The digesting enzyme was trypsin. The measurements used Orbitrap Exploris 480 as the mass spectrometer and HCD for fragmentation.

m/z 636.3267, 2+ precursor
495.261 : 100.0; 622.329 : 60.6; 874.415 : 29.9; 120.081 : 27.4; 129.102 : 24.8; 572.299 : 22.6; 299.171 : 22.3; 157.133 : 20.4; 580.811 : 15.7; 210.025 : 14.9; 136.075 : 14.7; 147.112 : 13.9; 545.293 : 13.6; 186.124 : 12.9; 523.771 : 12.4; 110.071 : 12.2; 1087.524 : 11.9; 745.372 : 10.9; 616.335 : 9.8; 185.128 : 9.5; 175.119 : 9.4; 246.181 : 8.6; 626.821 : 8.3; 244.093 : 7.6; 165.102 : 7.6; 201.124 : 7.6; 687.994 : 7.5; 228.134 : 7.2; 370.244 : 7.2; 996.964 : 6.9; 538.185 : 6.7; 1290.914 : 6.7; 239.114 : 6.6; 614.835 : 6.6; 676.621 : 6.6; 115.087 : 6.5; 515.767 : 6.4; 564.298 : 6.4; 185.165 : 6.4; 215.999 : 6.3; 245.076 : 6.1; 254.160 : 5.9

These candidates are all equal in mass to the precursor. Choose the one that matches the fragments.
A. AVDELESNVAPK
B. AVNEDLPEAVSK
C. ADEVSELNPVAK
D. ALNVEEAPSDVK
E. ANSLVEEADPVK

ALNVEEAPSDVK (D). Ion matches (b and y): 1 for A, 1 for B, 1 for C, 9 for D and 2 for E.

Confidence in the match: confident
Identified fragments: y1-H2O 129.102, y1 147.112, a2 157.133, b2 185.128, y2 246.181, b3 299.171, y5 545.293, y6 616.335, y7 745.372, y8 874.415, y10 1087.524